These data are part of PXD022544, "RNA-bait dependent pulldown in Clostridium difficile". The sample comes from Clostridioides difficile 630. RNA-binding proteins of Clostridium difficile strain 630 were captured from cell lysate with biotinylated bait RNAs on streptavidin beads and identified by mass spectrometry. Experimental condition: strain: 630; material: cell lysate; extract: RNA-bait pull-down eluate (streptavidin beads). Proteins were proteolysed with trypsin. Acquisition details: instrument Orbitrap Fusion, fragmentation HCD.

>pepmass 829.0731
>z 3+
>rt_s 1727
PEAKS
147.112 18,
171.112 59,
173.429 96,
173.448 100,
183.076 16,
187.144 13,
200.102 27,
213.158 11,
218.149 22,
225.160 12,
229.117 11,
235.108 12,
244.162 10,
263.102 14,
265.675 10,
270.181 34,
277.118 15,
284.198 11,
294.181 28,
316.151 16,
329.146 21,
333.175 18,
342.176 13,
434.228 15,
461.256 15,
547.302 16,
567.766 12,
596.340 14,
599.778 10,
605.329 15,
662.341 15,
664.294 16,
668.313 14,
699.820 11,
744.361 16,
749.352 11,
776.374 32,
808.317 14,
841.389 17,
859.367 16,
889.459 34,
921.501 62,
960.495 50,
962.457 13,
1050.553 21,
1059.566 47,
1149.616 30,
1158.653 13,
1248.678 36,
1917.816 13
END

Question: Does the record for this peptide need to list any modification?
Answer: Yes. To be listed: oxidation on M2 and oxidation on M3.

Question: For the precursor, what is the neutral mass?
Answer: (m/z − 1.00728) × 3 = 2484.197 Da.

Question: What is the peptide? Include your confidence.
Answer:
1) KM(+15.99)M(+15.99)EQQDKFEVVAINDLTDAK (0.99)

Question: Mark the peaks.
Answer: y(9) at 960.495, y(10) at 1059.566, internal VVA at 270.181, y(8) at 889.459, y(7) at 776.374, y(2) at 218.149, y(3) at 333.175, y(1) at 147.112, y(5) at 547.302, y(3)-NH3 at 316.151, y(4) at 434.228, y(6) at 662.341, internal VAI at 284.198

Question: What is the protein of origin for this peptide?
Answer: Glyceraldehyde-3-phosphate dehydrogenase (gapA, Q181T9), residues 19 to 39.

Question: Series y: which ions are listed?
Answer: y1, y2, y3, y4, y5, y6, y7, y8, y9 and y10.

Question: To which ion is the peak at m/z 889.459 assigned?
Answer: It is y(8) at m/z 889.459: the last 8 residues (INDLTDAK), charge 1+.